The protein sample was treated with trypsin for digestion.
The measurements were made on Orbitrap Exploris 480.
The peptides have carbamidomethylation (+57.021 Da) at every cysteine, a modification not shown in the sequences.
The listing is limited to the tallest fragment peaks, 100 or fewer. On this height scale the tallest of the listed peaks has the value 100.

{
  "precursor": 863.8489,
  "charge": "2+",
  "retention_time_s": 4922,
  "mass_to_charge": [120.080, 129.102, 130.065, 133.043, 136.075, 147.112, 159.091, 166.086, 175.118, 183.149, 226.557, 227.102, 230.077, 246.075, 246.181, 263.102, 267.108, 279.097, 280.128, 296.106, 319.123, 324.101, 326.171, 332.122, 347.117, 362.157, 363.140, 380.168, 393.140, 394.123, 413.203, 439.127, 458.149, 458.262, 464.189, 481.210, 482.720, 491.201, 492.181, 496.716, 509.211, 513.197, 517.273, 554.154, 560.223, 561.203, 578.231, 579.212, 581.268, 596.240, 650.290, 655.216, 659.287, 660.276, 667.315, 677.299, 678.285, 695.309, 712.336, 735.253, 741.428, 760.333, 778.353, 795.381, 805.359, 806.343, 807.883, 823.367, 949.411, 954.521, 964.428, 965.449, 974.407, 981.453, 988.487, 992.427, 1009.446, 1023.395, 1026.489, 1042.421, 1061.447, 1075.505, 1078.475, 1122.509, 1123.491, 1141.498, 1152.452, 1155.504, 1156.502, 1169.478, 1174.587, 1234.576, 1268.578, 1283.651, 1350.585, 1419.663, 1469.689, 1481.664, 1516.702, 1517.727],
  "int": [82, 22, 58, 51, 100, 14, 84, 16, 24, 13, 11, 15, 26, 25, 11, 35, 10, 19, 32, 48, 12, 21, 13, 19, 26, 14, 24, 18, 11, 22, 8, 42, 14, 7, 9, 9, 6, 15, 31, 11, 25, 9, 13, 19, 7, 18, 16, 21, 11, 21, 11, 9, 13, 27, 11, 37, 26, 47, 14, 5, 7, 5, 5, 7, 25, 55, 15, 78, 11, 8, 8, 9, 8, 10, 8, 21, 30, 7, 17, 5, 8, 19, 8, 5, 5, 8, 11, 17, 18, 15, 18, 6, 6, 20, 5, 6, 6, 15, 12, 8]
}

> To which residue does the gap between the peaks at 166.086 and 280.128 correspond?
The separation is 114.042, consistent with asparagine (N) at residue mass 114.043.

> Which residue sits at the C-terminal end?
Phenylalanine, written F.

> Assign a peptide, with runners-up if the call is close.
#1 QNHESVQWCYDNF 99%

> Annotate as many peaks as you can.
imm(F) 120.080; imm(C(cam)) 133.043; imm(Y) 136.075; imm(W) 159.091; y1 166.086; internal DN 230.077; y2-NH3 263.102; internal HE 267.108; internal YD 279.097; y2 280.128; internal CY-CO 296.106; internal WC-CO 319.123; internal CY 324.101; internal WC 347.117; b3-H2O 362.157; b3-NH3 363.140; b3 380.168; internal YDN 393.140; internal CYD 439.127; b4-H2O 491.201; b4-NH3 492.181; b8-NH3 2+ 496.716; b4 509.211; b5-H2O 578.231; b5-NH3 579.212; b5 596.240; a6 667.315; b6-H2O 677.299; b6-NH3 678.285; b6 695.309; b7-H2O 805.359; b7-NH3 806.343; b7 823.367; a8 981.453; b8-NH3 992.427; b8 1009.446; b9-NH3 1152.452; b9 1169.478

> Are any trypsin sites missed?
No missed cleavages.